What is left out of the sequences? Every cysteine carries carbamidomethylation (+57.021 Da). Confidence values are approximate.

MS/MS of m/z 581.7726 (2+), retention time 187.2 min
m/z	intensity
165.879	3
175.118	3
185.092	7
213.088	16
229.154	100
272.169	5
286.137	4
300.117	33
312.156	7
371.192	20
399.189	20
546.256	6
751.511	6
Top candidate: SPDVFSWDPI [very strong]
Mods: none
Precursor mass error: -3.1 ppm
Intensity explained: 91%
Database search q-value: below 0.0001
Order not shown by the fragments: S1-P2, S6-D8, P9-I10
Marked peaks: 229.154 is y_2, 185.092 is b_2, 300.117 is b_3, 399.189 is b_4, 546.256 is b_5, 371.192 is a_4, 213.088 is internal PD, 312.156 is internal PDV

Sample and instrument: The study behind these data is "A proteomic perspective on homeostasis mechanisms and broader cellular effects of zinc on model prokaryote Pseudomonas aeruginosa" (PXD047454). The sample was sourced from Pseudomonas aeruginosa PAO1. Recorded for this sample: material: cells; medium: M9 minimal medium; time: 16 h (mid-log phase). Protease used: trypsin. Analysis was carried out on Q Exactive.